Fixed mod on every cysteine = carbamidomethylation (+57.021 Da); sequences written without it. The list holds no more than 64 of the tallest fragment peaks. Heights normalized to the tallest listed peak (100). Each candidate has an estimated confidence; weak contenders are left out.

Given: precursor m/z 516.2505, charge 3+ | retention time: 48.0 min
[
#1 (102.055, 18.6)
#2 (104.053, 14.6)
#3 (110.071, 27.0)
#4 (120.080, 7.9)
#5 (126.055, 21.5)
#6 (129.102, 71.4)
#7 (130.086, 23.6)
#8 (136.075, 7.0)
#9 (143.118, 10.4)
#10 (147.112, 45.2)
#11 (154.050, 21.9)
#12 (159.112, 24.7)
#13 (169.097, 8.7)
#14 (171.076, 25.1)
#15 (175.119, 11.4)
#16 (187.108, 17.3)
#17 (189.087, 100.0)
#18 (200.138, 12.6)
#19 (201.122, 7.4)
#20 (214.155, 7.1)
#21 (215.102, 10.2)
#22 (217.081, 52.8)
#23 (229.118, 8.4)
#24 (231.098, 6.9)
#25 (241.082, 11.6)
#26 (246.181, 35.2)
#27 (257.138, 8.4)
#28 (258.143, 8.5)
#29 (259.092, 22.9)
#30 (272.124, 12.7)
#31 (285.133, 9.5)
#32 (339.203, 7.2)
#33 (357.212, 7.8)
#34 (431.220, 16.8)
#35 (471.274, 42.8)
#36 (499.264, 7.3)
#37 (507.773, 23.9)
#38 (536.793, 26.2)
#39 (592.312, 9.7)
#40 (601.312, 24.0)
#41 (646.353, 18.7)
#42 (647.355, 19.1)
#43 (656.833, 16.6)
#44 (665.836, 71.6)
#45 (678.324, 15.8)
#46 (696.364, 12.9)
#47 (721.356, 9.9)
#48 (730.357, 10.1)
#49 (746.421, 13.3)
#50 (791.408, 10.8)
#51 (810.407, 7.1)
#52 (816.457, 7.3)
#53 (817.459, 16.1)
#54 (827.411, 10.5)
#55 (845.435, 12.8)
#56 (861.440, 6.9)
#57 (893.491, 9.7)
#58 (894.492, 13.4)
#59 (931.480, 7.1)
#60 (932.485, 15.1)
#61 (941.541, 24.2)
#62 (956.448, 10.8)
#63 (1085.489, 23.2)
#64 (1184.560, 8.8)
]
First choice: SEEEMPARIEEVK (moderate) or SEEEMPARLEEVK (very weak)
These differ only by I and L, which have the same mass.
Precursor neutral mass: 1545.730 Da
Peak identities (first sequence): 189.087 -> a2, 665.836 -> y11++, 129.102 -> y1-H2O, 217.081 -> b2, 147.112 -> y1, 471.274 -> y8++, 246.181 -> y2, 536.793 -> y9++, 941.541 -> y8, 601.312 -> y10++, 130.086 -> y1-NH3, 259.092 -> internal-EE, 102.055 -> imm(E), 656.833 -> y11-H2O++, 104.053 -> imm(M), 696.364 -> internal-PARIEE, 241.082 -> internal-EE-H2O, 730.357 -> y12++, 721.356 -> y12-H2O++, 592.312 -> y10-H2O++, 169.097 -> internal-PA, 229.118 -> internal-EV, 357.212 -> y3-H2O, 201.122 -> internal-EV-CO, 231.098 -> internal-EE-CO
Probable second peptide in the scan: VDGLSLQNGK (2+), giving 215.102 -> b2, 272.124 -> b3, 646.353 -> y6, 816.457 -> y8, 931.480 -> y9

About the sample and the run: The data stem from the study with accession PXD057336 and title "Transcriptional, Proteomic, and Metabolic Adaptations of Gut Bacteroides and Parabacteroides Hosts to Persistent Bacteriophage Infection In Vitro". Digestion of the proteins employed trypsin. The instrument was Orbitrap Exploris 480, and the fragmentation method was HCD.